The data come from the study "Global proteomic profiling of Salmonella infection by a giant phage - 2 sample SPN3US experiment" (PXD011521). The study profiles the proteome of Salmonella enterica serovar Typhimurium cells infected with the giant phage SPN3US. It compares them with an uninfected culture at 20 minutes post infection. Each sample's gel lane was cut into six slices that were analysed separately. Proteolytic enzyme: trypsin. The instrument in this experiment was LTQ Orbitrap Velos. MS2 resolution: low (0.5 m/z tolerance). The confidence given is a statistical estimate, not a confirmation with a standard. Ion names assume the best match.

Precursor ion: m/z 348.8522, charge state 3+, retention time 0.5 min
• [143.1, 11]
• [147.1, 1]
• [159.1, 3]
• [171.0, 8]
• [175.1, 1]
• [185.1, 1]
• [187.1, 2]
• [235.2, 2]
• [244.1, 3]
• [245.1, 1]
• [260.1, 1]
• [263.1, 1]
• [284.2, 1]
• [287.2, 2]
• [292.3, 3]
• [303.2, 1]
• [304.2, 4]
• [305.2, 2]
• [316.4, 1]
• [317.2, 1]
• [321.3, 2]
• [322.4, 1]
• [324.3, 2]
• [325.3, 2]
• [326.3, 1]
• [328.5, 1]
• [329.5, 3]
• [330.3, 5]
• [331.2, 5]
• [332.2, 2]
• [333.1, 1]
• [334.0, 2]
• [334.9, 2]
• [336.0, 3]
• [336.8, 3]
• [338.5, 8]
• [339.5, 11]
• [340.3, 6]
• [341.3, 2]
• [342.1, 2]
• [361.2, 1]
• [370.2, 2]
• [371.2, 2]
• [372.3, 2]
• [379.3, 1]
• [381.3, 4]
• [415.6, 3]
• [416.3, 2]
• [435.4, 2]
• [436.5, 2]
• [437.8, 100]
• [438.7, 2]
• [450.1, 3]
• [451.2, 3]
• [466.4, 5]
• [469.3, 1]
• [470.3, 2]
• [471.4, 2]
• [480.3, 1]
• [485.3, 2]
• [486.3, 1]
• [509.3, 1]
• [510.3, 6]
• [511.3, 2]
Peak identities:
y7++	437.8
Peptide call: GILEQYGHK 0.95
Calculated mass: 1043.5400 Da | Error: -5.0 ppm | Matched intensity: 37% | Neutral mass: 1043.535 Da | Stretches of unproven order: G1-I2, L3-K9